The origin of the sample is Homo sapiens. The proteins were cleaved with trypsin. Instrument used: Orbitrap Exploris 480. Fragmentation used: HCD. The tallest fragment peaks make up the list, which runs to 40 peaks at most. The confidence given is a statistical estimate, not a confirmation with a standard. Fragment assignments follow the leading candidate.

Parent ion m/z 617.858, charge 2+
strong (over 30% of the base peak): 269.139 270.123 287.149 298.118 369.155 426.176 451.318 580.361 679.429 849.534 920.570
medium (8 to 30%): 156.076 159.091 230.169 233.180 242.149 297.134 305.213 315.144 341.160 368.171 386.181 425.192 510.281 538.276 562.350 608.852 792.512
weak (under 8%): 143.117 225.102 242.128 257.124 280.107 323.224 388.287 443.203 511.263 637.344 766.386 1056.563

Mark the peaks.
451.318 (y1 +K(tmtpro)), 580.361 (y2 +E), 679.429 (y3 +V), 792.512 (y4 +L), 849.534 (y5 +G), 920.570 (y6 +A), 315.144 (b2 +QW), 386.181 (b3 +A), 443.203 (b4 +G), 562.350 (y2-H2O), 297.134 (b2-H2O), 298.118 (b2-NH3), 368.171 (b3-H2O), 369.155 (b3-NH3), 425.192 (b4-H2O), 426.176 (b4-NH3), 538.276 (b5-H2O), 637.344 (b6-H2O), 766.386 (b7-H2O), 287.149 (a2), 608.852 (p-H2O^2), 242.149 (int(AGL)), 159.091 (immonium W), 305.213 (intact tag)

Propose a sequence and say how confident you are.
* QWAGLVEK(tmtpro) [secure]

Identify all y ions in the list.
y1, y2, y3, y4, y5 and y6.

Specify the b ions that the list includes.
b2, b3 and b4.

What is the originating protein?
Apolipoprotein E (APOE, P02649), residues 293 to 300.